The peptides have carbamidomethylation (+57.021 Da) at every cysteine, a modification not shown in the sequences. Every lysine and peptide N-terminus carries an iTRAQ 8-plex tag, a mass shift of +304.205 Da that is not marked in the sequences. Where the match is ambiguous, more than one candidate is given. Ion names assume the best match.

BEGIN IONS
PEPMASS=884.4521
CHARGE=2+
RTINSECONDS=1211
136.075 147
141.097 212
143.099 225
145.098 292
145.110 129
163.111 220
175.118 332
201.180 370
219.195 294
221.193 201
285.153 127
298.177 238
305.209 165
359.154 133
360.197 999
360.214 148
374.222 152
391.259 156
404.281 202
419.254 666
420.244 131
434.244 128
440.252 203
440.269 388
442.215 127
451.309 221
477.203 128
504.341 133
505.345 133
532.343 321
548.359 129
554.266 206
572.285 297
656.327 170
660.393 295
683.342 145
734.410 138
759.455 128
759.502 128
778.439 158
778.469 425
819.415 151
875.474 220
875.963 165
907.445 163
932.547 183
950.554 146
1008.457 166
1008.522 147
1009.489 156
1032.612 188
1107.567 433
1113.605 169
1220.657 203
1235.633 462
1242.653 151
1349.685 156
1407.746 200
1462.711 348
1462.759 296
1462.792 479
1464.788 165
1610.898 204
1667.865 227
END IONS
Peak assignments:
- 136.075: Y immonium
- 175.118: y1
- 305.209: tag ion
- 360.197: y3
- 391.259: a1
- 419.254: b1
- 504.341: a2
- 505.345: a2+i
- 532.343: b2
- 554.266: y10^2
- 572.285: y5
- 660.393: b3
- 759.455: b4
- 875.474: precursor-NH3^2
- 1008.457: y9
- 1032.612: b7
- 1407.746: b10
- 1464.788: b11
Sequence: NLQVTATYPDGQR at M+1 (prob. 90%)
Formula: C69[13C]7H123N22[15N]O25 | Calculated monoisotopic mass: 1765.9266 Da | Bonds covered: 9 of 12

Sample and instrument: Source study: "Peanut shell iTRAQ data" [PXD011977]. organism=Arachis hypogaea. Sample conditions: run type: fraction series; material: shell; extract: high-pH reversed-phase peptide fraction; itraq channels: mixed treatment conditions. The proteins underwent trypsin digestion. Instrument of acquisition: TripleTOF 5600.